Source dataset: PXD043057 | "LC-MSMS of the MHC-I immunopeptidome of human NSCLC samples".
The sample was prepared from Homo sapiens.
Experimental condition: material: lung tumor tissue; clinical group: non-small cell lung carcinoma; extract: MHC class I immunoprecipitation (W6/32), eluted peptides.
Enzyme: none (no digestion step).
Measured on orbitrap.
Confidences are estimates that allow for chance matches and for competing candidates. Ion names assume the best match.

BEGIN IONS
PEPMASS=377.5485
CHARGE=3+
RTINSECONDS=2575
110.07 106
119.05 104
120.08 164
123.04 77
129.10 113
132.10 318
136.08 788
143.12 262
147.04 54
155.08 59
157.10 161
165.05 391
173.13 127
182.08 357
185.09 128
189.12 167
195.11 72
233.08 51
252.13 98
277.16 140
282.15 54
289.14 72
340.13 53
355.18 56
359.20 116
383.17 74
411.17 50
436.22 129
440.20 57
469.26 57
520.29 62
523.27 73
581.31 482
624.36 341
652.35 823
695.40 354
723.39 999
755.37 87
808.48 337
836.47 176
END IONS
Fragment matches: 182.08 [y1+ +Y] | 581.31 [b5+] | 652.35 [b6+ +A] | 723.39 [b7+ +A] | 836.47 [b8+ +L] | 173.13 [a2+] | 624.36 [a6+] | 695.40 [a7+] | 808.48 [a8+] | 110.07 [H immonium] | 136.08 [Y immonium]
Candidate: SLSRHAALLY (secure, 99%)
Monoisotopic mass: 1129.6244 Da
Precursor mass error: -0.6 ppm
Share of listed intensity explained: 60%
Cleavages seen: 5 of 9
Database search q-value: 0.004
Organism: Homo sapiens